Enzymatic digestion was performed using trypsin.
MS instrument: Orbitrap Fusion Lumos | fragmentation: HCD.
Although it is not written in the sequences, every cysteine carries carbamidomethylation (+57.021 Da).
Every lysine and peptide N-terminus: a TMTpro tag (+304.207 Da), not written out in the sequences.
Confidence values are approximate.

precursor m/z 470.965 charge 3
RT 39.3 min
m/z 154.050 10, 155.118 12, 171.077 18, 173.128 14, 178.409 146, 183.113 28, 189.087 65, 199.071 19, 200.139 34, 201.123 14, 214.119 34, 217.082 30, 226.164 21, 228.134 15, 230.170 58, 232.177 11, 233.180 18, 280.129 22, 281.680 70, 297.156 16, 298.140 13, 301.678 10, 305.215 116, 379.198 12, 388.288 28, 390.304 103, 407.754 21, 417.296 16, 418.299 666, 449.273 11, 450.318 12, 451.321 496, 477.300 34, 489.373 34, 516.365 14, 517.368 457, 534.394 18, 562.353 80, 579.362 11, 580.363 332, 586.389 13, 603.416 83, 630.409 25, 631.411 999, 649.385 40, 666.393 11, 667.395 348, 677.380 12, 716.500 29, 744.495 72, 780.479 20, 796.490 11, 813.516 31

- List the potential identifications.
  1) QVVLSEK - 0.90

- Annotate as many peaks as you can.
  b3 631.411 | y1 451.321 | y3 667.395 | y2 580.363 | cleaved tag 305.215 | a3 603.416 | y2-H2O 562.353 | b4 744.495 | y2-H2O 2+ 281.680 | internal SE-CO 189.087 | y3-H2O 649.385 | b5-H2O 813.516 | internal SE 217.082 | a4 716.500 | internal LS-H2O 183.113 | y1 2+ 226.164 | y4 780.479 | internal SE-H2O 199.071 | internal LS-CO 173.128 | internal LS 201.123

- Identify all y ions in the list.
  y1, y2, y3 and y4.

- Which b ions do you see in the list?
  b3 and b4.